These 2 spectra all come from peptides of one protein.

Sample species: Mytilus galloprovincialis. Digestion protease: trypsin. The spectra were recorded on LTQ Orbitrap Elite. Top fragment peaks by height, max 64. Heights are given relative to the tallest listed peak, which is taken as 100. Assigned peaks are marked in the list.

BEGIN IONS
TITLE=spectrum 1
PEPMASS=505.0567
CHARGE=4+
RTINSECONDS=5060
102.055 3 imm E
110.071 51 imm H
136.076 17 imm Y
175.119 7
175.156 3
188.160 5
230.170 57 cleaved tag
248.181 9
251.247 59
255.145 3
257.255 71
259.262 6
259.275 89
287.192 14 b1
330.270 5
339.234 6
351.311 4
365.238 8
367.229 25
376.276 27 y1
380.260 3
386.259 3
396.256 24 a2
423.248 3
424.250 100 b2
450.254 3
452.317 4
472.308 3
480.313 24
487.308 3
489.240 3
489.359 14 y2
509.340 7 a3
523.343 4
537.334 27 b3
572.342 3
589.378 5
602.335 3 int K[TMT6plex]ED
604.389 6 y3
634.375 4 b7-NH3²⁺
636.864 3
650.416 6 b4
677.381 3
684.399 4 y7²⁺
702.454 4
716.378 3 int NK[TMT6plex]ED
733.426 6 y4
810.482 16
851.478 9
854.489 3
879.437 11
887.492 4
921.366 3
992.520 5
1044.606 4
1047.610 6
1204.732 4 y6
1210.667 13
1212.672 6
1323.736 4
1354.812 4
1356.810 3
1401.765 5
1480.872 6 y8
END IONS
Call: [TMT6plex]-GHILYNK[TMT6plex]EDIK[TMT6plex]
How sure: 0.99
Other contenders: n/a

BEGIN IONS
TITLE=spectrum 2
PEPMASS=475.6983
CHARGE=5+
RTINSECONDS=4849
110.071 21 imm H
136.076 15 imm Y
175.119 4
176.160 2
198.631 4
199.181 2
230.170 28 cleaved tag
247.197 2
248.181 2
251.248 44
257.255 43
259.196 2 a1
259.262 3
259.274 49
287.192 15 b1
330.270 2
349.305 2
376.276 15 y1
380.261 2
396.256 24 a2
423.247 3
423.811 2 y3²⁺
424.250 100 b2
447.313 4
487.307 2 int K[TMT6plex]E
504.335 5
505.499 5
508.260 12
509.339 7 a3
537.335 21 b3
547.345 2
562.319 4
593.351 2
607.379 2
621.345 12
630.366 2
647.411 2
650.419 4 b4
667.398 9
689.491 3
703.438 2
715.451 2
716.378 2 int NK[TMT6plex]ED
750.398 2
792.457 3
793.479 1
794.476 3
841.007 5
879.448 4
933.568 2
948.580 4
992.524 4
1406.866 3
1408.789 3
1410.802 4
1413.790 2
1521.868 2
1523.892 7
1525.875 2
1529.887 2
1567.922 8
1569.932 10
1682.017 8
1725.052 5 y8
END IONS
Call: [TMT6plex]-GHILYNK[TMT6plex]EDIK[TMT6plex]K[TMT6plex]
How sure: 0.99
Other contenders: n/a

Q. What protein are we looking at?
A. p24 family protein delta-1 (MGAL_10B083704, A0A8B6EG22).

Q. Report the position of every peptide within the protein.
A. GHILYNKEDIK (66-76), GHILYNKEDIKK (66-77).

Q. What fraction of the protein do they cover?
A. A total of 12 of 206 residues (6%).